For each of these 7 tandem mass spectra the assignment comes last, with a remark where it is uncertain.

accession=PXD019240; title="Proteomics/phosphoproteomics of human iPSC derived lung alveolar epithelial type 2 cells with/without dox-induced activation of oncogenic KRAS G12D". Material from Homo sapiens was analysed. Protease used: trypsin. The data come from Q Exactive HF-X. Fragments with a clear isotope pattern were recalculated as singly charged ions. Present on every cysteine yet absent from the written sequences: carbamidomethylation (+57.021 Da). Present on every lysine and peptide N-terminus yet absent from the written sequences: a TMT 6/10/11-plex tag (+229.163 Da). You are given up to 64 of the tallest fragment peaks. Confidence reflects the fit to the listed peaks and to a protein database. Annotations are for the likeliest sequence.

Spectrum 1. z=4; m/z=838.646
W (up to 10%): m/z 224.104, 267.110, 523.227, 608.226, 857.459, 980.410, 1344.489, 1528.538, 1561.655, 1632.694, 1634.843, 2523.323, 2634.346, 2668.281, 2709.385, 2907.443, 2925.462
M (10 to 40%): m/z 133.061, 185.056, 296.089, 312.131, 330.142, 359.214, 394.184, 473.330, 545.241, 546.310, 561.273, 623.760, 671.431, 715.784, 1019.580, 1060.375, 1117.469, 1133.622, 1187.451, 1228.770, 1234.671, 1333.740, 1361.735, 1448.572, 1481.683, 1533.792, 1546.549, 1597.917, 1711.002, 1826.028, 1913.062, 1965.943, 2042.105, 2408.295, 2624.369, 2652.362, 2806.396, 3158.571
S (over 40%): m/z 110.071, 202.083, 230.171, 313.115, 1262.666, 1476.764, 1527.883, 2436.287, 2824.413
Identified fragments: y1 = 133.06 | y2-H3PO4 = 202.08 | intact tag = 230.17 | y3-H3PO4 = 330.14 | b1 = 359.21 | b3 = 561.27 | b5 = 1019.58 | b6 = 1133.62 | a7 = 1234.67 | b7 = 1262.67 | a8 = 1333.74 | b8 = 1361.74 | b18-NH3 = 2634.35 | b20-NH3 = 2806.40 | b21-NH3 = 2907.44
ID: ESDTKNEVNGTSEDIKSEGDTQS(ph)N
ID confidence: 0.80
Competing matches: -

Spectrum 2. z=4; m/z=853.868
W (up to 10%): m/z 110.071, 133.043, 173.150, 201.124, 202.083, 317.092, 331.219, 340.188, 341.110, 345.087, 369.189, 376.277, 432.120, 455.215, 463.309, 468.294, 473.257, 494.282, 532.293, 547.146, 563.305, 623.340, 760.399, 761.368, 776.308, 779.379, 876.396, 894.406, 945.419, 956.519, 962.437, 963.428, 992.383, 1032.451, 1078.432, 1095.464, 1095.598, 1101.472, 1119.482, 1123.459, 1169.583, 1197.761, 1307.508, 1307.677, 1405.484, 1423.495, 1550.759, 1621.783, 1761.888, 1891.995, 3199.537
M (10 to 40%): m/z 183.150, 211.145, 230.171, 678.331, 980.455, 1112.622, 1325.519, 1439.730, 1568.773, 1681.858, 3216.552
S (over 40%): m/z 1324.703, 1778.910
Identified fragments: imm H = 110.07 | imm C(cam) = 133.04 | IP-CO internal = 183.15 | IP internal = 211.15 | intact tag = 230.17 | b1 = 331.22 | PLE internal = 340.19 | PDR internal = 369.19 | y1 = 376.28 | PLED internal = 455.22 | y2 = 463.31 | b2 = 494.28 | YS(ph)DT internal = 547.15 | b3-H3PO4 = 563.31 | y3 = 623.34 | b4-H3PO4 = 678.33 | y4 = 760.40 | b4 = 776.31 | b5-H3PO4 = 779.38 | b6-H3PO4 = 894.41 | y6 = 956.52 | b6 = 992.38 | y7-NH3 = 1095.60 | y7 = 1112.62 | y9-NH3 = 1307.68 | y9 = 1324.70 | b10-H3PO4 = 1423.50 | y10 = 1439.73 | y11-H2O = 1550.76 | y11 = 1568.77 | y12 = 1681.86 | y13-NH3 = 1761.89 | y13 = 1778.91 | y14 = 1892.00
ID: TYS(ph)DTDS(ph)CSDIPLEDPDRPVHCSK
ID confidence: 0.50
Competing matches: TYS(ph)DTDSCS(ph)DIPLEDPDRPVHCSK (confidence 0.45)
Same sequence; the site is what is uncertain.

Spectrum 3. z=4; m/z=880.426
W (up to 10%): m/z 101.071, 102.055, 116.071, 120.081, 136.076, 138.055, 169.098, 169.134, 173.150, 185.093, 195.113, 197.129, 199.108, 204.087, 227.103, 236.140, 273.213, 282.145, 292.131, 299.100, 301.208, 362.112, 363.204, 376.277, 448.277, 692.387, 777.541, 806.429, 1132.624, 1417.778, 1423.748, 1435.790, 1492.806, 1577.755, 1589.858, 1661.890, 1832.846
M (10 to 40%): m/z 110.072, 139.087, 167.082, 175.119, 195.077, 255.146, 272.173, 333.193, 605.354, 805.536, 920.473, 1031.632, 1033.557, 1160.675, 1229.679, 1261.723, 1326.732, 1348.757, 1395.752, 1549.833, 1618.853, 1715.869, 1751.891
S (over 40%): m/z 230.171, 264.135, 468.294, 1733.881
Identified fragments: imm E = 102.06 | imm H = 110.07 | imm F = 120.08 | PV-CO internal = 169.13 | y1 = 175.12 | PP internal = 195.11 | PV internal = 197.13 | PE-CO internal = 199.11 | PE internal = 227.10 | intact tag = 230.17 | y2-NH3 = 255.15 | y2 = 272.17 | a1 = 273.21 | b1 = 301.21 | PPS(ph) internal = 362.11 | b2 = 448.28 | y4 = 468.29 | y5 = 605.35 | y6 = 692.39 | a3 = 777.54 | b3 = 805.54 | y7 = 806.43 | y8 = 920.47 | b5 = 1031.63 | y9 = 1033.56 | y10 = 1132.62 | b6 = 1160.68 | y11 = 1229.68 | b7 = 1261.72 | y12 = 1326.73 | b8 = 1348.76 | y13-H3PO4 = 1395.75 | b9-H2O = 1417.78 | b9 = 1435.79 | y14-H3PO4 = 1492.81 | b10 = 1549.83 | y15-H3PO4 = 1589.86 | b11-H3PO4 = 1618.85 | b12-H3PO4 = 1733.88
ID: AFKPEETSSNS(ph)DPPS(ph)PPVLNNSHPVPR
ID confidence: 0.95
Competing matches: -

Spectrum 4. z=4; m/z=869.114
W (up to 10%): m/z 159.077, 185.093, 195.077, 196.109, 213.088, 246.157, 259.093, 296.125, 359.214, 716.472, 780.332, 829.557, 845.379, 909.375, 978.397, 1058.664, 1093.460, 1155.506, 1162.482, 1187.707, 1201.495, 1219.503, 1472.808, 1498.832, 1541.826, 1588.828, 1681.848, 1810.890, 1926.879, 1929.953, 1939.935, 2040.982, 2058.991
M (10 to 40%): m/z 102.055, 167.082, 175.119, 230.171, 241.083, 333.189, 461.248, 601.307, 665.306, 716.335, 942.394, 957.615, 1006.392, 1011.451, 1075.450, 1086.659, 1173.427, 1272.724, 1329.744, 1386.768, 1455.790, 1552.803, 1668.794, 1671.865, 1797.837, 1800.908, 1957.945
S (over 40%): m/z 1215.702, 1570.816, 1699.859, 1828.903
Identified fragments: imm E = 102.06 | TG internal = 159.08 | SP-H2O internal = 167.08 | y1 = 175.12 | SP internal = 185.09 | intact tag = 230.17 | EE-H2O internal = 241.08 | y2 = 246.16 | EE internal = 259.09 | y3 = 333.19 | b1 = 359.21 | y4 = 461.25 | y6-CH4SO = 601.31 | y6 = 665.31 | y7-CH4SO = 716.34 | b2 = 716.47 | y7 = 780.33 | b3 = 829.56 | y8-CH4SO = 845.38 | y8 = 909.38 | b4 = 957.62 | y9-H3PO4 = 978.40 | a5 = 1058.66 | y10-H3PO4 = 1075.45 | b5 = 1086.66 | y11-H3PO4 = 1162.48 | y10 = 1173.43 | a6 = 1187.71 | b6 = 1215.70 | y12-H3PO4 = 1219.50 | b7 = 1272.72 | b8 = 1329.74 | b9 = 1386.77 | b10-H3PO4 = 1455.79 | b11-H3PO4 = 1570.82 | b11 = 1668.79 | b12-H3PO4 = 1699.86 | b12 = 1797.84 | b13-H3PO4 = 1828.90 | b13 = 1926.88 | b14-H3PO4 = 1957.95 | b15-H3PO4 = 2058.99
ID: EKLQEEGGGS(ph)DEEETGSPS(ph)EDGM(ox)QSAR
ID confidence: 0.75
Competing matches: EKLQEEGGGSDEEET(ph)GSPS(ph)EDGM(ox)QSAR (confidence 0.10); EKLQEEGGGS(ph)DEEETGS(ph)PSEDGM(ox)QSAR (confidence 0.10)
Same sequence; the site is what is uncertain.

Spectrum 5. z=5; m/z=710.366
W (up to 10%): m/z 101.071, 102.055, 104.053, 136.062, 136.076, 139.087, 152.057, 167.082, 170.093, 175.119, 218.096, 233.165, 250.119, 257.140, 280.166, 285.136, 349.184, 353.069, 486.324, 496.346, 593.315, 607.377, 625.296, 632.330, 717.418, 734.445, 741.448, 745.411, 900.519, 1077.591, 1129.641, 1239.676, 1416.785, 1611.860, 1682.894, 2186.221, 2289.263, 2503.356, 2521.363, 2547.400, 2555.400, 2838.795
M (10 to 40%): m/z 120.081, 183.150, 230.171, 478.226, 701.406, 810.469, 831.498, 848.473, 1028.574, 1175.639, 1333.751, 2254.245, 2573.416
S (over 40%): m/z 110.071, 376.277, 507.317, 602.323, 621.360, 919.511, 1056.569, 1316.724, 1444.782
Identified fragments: imm Q = 101.07 | imm E = 102.06 | imm M = 104.05 | imm H = 110.07 | imm F = 120.08 | intact tag = 230.17 | HF-CO internal = 257.14 | HF internal = 285.14 | y1 = 376.28 | QK internal = 486.32 | y2 = 507.32 | b8-H2O^2+ = 593.32 | b8^2+ = 602.32 | y3 = 621.36 | b4 = 701.41 | y4-NH3 = 717.42 | y4 = 734.45 | PSAQK internal = 741.45 | y5 = 831.50 | b5 = 848.47 | y6-H3PO4 = 900.52 | b6 = 919.51 | a7 = 1028.57 | b7 = 1056.57 | b9 = 1316.72 | a10 = 1416.79 | b10 = 1444.78 | b16-H3PO4 = 2254.25
ID: QTELFAHFIQPSAQKS(ph)PTS(ph)PLNMK
ID confidence: 0.65
Competing matches: QTELFAHFIQPS(ph)AQKSPTS(ph)PLNMK (confidence 0.10); QTELFAHFIQPSAQKSPT(ph)S(ph)PLNMK (confidence 0.10); QTELFAHFIQPSAQKS(ph)PT(ph)SPLNMK (confidence 0.10)
Same sequence; the site is what is uncertain.

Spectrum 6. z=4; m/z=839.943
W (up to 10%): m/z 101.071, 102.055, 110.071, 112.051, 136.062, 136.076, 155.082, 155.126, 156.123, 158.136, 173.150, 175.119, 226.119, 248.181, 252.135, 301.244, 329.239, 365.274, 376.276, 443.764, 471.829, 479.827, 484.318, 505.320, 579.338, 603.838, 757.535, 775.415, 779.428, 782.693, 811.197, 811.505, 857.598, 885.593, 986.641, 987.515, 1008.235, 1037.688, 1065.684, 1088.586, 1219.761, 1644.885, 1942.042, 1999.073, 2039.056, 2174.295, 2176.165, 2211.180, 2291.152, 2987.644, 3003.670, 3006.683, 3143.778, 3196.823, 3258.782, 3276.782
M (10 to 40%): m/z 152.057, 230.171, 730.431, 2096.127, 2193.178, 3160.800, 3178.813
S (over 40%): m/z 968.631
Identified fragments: imm Q = 101.07 | imm E = 102.06 | PG internal = 155.08 | PQ internal = 226.12 | intact tag = 230.17 | PPG internal = 252.14 | a1 = 301.24 | b1 = 329.24 | y1 = 376.28 | y2 = 505.32 | y4 = 730.43 | b3 = 757.54 | y10-H3PO4^2+ = 779.43 | a4 = 857.60 | b4 = 885.59 | b5-H3PO4 = 968.63 | y6 = 987.52 | b6-H3PO4 = 1065.68 | b8-H3PO4 = 1219.76 | y11-H3PO4 = 1644.89 | y14-H3PO4 = 1942.04 | y15-H3PO4 = 1999.07 | y16-H3PO4 = 2096.13 | y17-H3PO4 = 2193.18 | y17 = 2291.15
ID: VKAQT(ph)PPGPSLSGSKS(ph)PCPQEK
ID confidence: 0.75
Competing matches: VKAQT(ph)PPGPSLSGS(ph)KSPCPQEK (confidence 0.20)
Same sequence; the site is what is uncertain.

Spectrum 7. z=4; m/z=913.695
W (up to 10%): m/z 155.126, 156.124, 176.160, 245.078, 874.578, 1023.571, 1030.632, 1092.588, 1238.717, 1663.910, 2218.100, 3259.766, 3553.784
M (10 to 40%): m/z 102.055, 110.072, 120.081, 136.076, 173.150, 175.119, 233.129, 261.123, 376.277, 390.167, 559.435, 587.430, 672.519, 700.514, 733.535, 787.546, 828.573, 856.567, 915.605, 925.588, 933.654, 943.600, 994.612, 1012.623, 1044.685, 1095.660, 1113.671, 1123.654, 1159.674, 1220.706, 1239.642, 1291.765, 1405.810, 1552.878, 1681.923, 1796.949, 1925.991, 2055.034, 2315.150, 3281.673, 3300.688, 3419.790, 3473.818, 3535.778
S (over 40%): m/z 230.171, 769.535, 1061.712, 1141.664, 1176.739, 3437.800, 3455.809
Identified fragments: imm E = 102.06 | imm F = 120.08 | imm Y = 136.08 | intact tag = 230.17 | ED internal = 245.08 | y1 = 376.28 | a1 = 559.44 | b1 = 587.43 | a2 = 672.52 | b2 = 700.51 | y2 = 733.54 | b3-H2O = 769.54 | b3 = 787.55 | b4-H2O = 856.57 | b4 = 874.58 | y4 = 933.65 | b5-H3PO4 = 943.60 | b5-H2O = 1023.57 | b6-H3PO4 = 1030.63 | y5-NH3 = 1044.69 | y5 = 1061.71 | b7-H3PO4 = 1159.67 | y6 = 1176.74 | b7-H2O = 1239.64 | y7 = 1291.77 | y8 = 1405.81 | y9 = 1552.88 | y10-H2O = 1663.91 | y10 = 1681.92 | y11 = 1796.95 | y12 = 1925.99 | y13 = 2055.03
ID: KLSSS(ph)SEPY(ph)EEDEFNDDQSIKK
ID confidence: 0.60
Competing matches: KLSSS(ph)S(ph)EPYEEDEFNDDQSIKK (confidence 0.30); KLSSSS(ph)EPY(ph)EEDEFNDDQSIKK (confidence 0.05)
Same sequence; the site is what is uncertain.